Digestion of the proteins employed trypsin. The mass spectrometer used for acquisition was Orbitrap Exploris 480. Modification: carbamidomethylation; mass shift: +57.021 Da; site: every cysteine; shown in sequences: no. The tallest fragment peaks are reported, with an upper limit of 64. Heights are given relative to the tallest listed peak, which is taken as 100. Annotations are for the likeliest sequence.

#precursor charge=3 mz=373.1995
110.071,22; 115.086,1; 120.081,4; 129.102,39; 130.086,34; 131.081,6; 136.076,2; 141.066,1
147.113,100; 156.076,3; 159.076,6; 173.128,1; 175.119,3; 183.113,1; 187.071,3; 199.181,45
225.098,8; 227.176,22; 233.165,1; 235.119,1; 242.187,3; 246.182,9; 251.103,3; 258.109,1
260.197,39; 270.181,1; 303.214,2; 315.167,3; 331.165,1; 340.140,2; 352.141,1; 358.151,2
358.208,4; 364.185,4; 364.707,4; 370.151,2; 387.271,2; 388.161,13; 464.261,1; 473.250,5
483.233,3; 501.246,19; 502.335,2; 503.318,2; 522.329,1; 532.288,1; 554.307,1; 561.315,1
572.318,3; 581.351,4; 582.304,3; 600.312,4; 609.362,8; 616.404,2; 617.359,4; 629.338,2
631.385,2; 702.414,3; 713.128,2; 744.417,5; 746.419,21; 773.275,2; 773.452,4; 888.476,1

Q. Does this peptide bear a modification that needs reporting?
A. Nope.

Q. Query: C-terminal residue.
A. Lysine [K].

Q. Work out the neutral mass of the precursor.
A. 1116.577 Da, found by subtracting 1.00728 from the m/z and multiplying the difference by 3.

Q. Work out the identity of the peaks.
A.
| m/z | ion |
|---|---|
| 129.102 | y1-H2O |
| 130.086 | y1-NH3 |
| 131.081 | a2 |
| 141.066 | b2-H2O |
| 147.113 | y1 |
| 159.076 | b2 |
| 258.109 | internal AAD |
| 502.335 | y4 |
| 702.414 | y6 |
| 773.452 | y7 |
| 888.476 | y8 |

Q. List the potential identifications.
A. SAADAAENLKK (confident, 99%)

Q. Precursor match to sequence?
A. m/z (calc) = 373.1998; error = -0.7 ppm.

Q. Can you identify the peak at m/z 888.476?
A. The annotation at m/z 888.476 is y8, which stands for the last 8 residues (DAAENLKK), charge 1+.